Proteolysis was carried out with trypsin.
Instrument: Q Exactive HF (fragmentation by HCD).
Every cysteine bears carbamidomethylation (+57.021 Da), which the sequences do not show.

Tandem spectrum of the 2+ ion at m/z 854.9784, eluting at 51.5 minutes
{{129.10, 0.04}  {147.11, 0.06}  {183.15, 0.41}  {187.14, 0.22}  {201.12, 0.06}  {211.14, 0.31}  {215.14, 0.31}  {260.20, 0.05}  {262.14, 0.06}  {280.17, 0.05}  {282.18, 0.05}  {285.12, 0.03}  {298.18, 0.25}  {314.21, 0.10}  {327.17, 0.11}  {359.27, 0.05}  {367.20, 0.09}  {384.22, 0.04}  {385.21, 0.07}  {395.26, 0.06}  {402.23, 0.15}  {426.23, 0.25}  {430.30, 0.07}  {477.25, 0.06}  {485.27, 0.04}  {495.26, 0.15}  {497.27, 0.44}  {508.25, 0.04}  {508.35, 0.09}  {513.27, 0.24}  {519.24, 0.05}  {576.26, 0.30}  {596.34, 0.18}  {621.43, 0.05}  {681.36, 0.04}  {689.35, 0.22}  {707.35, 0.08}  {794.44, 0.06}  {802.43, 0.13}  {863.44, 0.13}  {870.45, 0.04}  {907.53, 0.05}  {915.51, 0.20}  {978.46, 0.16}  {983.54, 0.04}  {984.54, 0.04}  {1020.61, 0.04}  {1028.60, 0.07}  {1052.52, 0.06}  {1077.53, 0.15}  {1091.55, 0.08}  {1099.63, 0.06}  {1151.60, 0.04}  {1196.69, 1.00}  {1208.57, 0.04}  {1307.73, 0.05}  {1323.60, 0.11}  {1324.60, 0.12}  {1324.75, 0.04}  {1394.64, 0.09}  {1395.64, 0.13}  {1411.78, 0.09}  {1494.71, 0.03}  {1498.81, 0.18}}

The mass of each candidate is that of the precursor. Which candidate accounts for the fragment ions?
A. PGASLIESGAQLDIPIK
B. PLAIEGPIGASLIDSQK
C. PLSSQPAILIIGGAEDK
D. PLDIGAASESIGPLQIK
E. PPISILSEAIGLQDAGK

C, PLSSQPAILIIGGAEDK. Matches among the b and y ions: 3 for A, 5 for B, 21 for C, 4 for D and 1 for E.

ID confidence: 99%
Peaks accounted for:
y1: 147.11
y2: 262.14
y5: 519.24
y6: 576.26
y7: 689.35
y8: 802.43
y9: 915.51
y10: 1028.60
y11: 1099.63
y12: 1196.69
y13: 1324.75
y14: 1411.78
y15: 1498.81
b2: 211.14
b3: 298.18
b4: 385.21
b5: 513.27
b7: 681.36
b8: 794.44
b9: 907.53
b10: 1020.61
y1-H2O: 129.10
y13-NH3: 1307.73
b3-H2O: 280.17
b4-H2O: 367.20
b5-H2O: 495.26
a2: 183.15
a5: 485.27
internal LS: 201.12
internal PAI: 282.18
internal PAIL: 395.26
internal PAILI: 508.35
internal PAILII: 621.43